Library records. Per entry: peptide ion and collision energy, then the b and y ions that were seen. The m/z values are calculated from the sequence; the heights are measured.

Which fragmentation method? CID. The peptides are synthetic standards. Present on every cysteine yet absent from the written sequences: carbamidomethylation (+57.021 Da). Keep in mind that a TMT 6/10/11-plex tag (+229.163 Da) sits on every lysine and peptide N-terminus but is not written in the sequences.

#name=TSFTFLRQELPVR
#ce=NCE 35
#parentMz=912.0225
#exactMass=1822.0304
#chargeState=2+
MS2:
peak 1339.721 100 b9+
peak 484.324 95 y4+
peak 824.967 44 b12++
peak 1648.926 31 b12+
peak 726.906 29 b10++
peak 1452.805 25 b10+
peak 741.425 22 y6+
peak 670.364 20 b9++
peak 775.432 20 b11++
peak 813.434 20 b5+
peak 926.518 15 b6+
peak 1082.620 15 b7+
peak 371.240 13 y3+
peak 666.366 13 b4+
peak 565.318 9 b3+
peak 897.526 9 y7+
peak 613.367 7 y5+
peak 703.401 7 y11++
peak 1210.678 7 b8+
peak 331.218 5 b1+
peak 605.843 5 b8++
peak 746.917 5 y12++
peak 418.250 4 b2+
peak 541.813 4 b7++
peak 629.867 4 y10++
peak 1157.679 4 y9+
peak 1010.611 2 y8+
peak 1258.727 2 y10+
peak 1405.795 2 y11+
peak 1492.827 2 y12+
$$$$

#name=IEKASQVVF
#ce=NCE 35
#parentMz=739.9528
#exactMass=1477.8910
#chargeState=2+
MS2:
peak 657.413 100 b8++
peak 607.879 97 b7++
peak 558.345 57 b6++
peak 1136.651 5 y8+
peak 494.316 4 b5++
peak 1007.609 4 y7+
peak 450.800 3 b4++
peak 472.297 3 b2+
peak 343.254 2 b1+
peak 829.555 2 b3+
peak 900.592 2 b4+
peak 987.624 2 b5+
peak 1115.682 2 b6+
peak 1214.751 2 b7+
$$$$

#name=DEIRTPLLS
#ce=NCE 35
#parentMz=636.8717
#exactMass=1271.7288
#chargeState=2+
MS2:
peak 584.350 100 b8++
peak 527.808 43 b7++
peak 799.504 29 y7+
peak 474.240 28 b2+
peak 345.197 16 b1+
peak 928.546 15 y8+
peak 372.216 8 b4++
peak 587.324 7 b3+
peak 743.425 6 b4+
peak 1054.609 6 b7+
peak 422.740 5 b5++
peak 471.266 4 b6++
peak 686.420 4 y6+
peak 844.473 4 b5+
peak 219.134 2 y2+
peak 343.713 2 y6++
peak 400.255 2 y7++
peak 429.271 2 y4+
peak 530.318 2 y5+
$$$$

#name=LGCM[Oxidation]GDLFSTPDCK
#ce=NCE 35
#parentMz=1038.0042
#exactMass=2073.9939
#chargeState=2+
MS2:
peak 536.306 100 y2+
peak 1196.618 70 y8+
peak 748.386 69 y4+
peak 1539.702 47 b12+
peak 879.390 46 b6+
peak 936.466 27 y6+
peak 992.474 21 b7+
peak 1083.534 21 y7+
peak 849.434 20 y5+
peak 1327.622 18 b10+
peak 1139.543 12 b8+
peak 1226.575 9 b9+
peak 1368.667 7 y10+
peak 560.306 6 b3+
peak 343.254 5 b1+
peak 376.276 5 y1+
peak 1732.754 5 y13+
peak 651.333 4 y3+
peak 400.276 3 b2+
peak 707.342 3 b4+
peak 1311.645 3 y9+
peak 764.363 2 b5+
peak 866.881 2 y13++
peak 1515.702 2 y11+
peak 1699.733 1 b13+
$$$$